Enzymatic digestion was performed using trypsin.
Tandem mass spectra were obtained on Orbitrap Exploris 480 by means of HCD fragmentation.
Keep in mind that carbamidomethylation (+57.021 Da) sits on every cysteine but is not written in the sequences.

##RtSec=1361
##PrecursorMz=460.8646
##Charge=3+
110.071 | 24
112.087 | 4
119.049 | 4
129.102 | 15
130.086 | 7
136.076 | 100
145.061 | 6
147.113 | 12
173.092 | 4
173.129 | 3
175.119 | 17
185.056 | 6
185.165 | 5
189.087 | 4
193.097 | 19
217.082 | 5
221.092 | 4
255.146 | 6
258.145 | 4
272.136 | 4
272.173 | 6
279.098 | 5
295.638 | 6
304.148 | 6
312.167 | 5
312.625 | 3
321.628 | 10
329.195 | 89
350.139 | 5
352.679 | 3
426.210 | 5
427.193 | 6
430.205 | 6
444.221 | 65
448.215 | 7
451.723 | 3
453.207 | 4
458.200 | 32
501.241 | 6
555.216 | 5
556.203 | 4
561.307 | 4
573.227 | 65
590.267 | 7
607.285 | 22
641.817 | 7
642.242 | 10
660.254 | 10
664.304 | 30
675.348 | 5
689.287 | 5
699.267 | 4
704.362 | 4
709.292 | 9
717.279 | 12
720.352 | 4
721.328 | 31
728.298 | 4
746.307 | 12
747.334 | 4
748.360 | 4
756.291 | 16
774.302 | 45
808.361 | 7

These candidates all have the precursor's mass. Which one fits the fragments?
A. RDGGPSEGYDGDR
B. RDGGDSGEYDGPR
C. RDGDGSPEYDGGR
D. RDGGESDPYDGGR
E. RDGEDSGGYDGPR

E fits best. The b and y ion matches total 2 for A, 9 for B, 2 for C, 4 for D and 16 for E.

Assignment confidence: firm
Explained peaks: 175.119 y1 +R; 272.173 y2 +P; 329.195 y3 +G; 444.221 y4 +D; 607.285 y5 +Y; 304.148 y5^2; 664.304 y6 +G; 721.328 y7 +G; 808.361 y8 +S; 272.136 b2 +RD; 458.200 b4 +GE; 573.227 b5 +D; 660.254 b6 +S; 717.279 b7 +G; 774.302 b8 +G; 555.216 b11^2 +YDG; 255.146 y2-NH3; 312.167 y3-NH3; 426.210 y4-H2O; 427.193 y4-NH3; 221.092 b4-NH3^2; 556.203 b5-NH3; 321.628 b6-H2O^2; 699.267 b7-H2O; 350.139 b7-H2O^2; 756.291 b8-H2O; 430.205 a4; 689.287 a7; 746.307 a8; 145.061 SG internal; 279.098 YD internal; 112.087 immonium R-NH3; 136.076 immonium Y